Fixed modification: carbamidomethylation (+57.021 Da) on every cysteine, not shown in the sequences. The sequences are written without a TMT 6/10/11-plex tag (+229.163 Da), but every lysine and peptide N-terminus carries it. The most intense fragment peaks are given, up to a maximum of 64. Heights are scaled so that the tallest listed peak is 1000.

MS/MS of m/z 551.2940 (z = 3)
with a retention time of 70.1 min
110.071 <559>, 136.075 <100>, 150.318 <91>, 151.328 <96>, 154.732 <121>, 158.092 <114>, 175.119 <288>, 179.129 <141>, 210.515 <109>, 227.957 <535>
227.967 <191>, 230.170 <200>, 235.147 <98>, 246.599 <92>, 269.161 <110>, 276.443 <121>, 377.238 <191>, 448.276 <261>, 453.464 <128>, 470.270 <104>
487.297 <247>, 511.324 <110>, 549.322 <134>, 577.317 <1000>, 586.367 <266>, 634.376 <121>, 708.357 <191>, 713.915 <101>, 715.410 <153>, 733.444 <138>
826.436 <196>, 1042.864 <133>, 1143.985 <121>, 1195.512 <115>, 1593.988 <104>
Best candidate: FAEMTQEVQIAR
Confidence in the match: 0.99
Formula: C69[13C]4H119N18[15N]O22S; Monoisotopic mass: 1650.8602 Da; Precursor error: -0.0 ppm; Backbone bonds with an ion: 8 of 11; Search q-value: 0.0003; Protein match: Kinesin-like protein (pav, Q8SXT9); Protein positions: 445-456; Taxon: Drosophila melanogaster
Fragment ions: y1 (175.119), y4 (487.297), y5 (586.367), y6 (715.410), b1 (377.238), b2 (448.276), b3 (577.317), b4 (708.357), y1-NH3 (158.092), y4-NH3 (470.270), y7-NH3 (826.436), a3 (549.322), intact tag (230.170)

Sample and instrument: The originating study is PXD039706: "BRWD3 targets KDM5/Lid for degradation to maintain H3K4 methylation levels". In terms of species, the sample is from Drosophila melanogaster. Sample details: material: embryos; time: 18-24 h after egg laying; extract: anti-HA immunoprecipitation; mixed conditions: BRWD3-HA IP and Oregon-R control IP, 3 replicates each. Protease for the digest: trypsin. Acquisition details: instrument Orbitrap Fusion, fragmentation HCD.